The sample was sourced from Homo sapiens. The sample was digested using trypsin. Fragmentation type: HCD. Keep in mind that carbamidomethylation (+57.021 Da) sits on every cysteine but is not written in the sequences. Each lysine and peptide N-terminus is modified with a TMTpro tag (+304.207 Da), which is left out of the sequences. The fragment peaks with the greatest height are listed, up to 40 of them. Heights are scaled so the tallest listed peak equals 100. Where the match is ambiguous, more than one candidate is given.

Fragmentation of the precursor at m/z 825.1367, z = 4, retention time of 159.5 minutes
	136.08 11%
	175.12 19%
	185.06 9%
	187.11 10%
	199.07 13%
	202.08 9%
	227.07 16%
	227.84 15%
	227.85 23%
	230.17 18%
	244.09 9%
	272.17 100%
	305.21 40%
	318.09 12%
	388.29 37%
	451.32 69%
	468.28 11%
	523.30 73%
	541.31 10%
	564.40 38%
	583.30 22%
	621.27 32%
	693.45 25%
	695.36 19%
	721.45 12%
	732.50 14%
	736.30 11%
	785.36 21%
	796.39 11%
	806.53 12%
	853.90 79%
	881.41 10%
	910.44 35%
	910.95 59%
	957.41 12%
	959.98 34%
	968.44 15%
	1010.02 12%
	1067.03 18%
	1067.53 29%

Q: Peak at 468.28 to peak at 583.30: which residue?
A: Taking the difference yields 115.02, in agreement with aspartate (D), residue mass 115.03.

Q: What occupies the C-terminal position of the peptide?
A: Residue: arginine (R).

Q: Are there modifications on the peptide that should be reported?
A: Yes. Modification list: phosphorylation on T22.

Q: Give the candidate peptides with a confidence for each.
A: YDSDGDKSDDLVVDVSNEDPAT(ph)PR
Chance of being right: 99%
Other candidates: none

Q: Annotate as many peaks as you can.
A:
* 136.08 = immonium Y
* 175.12 = y1
* 187.11 = int VS
* 202.08 = int SN
* 244.09 = int NE
* 272.17 = y2
* 305.21 = cleaved tag
* 318.09 = int DSD
* 468.28 = b1
* 523.30 = y5-H3PO4
* 583.30 = b2
* 621.27 = y5
* 695.36 = b7++
* 736.30 = y6
* 785.36 = b4
* 796.39 = b9++
* 853.90 = b10++
* 881.41 = y8-H3PO4
* 910.44 = b11++
* 910.95 = b11++ isotope
* 957.41 = b6
* 959.98 = b12++
* 968.44 = y9-H3PO4
* 1067.03 = b14++
* 1067.53 = b14++ isotope

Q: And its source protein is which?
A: Transducin-like enhancer protein 3 (TLE3, Q04726), residues 238 to 261.

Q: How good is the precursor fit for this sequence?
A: With a calculated m/z of 825.1377, the error comes to -1.3 ppm.

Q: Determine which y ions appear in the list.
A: y1, y2, y5 and y6.

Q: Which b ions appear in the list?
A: b1, b2, b4, b6, b7, b9, b10, b11, b12 and b14.